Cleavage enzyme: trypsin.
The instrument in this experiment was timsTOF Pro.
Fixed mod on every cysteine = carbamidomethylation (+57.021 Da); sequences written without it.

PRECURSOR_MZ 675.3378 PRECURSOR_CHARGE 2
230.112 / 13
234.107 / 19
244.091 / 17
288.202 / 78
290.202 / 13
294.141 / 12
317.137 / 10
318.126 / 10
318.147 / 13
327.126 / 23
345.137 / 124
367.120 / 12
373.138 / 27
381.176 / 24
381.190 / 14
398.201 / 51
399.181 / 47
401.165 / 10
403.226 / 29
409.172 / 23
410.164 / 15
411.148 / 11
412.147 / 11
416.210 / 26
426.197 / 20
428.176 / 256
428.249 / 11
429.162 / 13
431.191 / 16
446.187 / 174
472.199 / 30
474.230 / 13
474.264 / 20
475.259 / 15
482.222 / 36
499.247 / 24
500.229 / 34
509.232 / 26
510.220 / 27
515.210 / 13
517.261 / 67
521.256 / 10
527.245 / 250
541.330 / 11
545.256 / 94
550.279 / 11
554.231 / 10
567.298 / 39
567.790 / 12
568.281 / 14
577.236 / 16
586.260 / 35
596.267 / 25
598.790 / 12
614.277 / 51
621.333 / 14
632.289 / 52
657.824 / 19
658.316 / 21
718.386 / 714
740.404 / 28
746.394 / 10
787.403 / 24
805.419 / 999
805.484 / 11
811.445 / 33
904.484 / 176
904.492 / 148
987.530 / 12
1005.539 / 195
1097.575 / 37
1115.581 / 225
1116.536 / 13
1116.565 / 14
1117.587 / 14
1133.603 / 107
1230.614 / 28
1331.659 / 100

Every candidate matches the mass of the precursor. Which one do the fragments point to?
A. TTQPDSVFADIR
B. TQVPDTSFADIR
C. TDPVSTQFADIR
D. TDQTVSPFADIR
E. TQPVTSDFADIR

D (TDQTVSPFADIR).

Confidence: very strong
Interpreted peaks: 230.112 int(QT) | 244.091 int(DQ) | 288.202 y2 | 327.126 b3-H2O | 345.137 b3 | 403.226 y3 | 416.210 int(QTVS) | 428.176 b4-H2O | 429.162 b4-NH3 | 431.191 int(PFAD) | 446.187 b4 | 474.264 y4 | 517.261 a5 | 527.245 b5-H2O | 545.256 b5 | 567.298 y10²⁺ | 614.277 b6-H2O | 621.333 y5 | 632.289 b6 | 718.386 y6 | 787.403 y7-H2O | 805.419 y7 | 904.492 y8 | 987.530 y9-H2O | 1005.539 y9 | 1115.581 y10-H2O | 1116.565 y10-NH3 | 1133.603 y10 | 1230.614 y11-H2O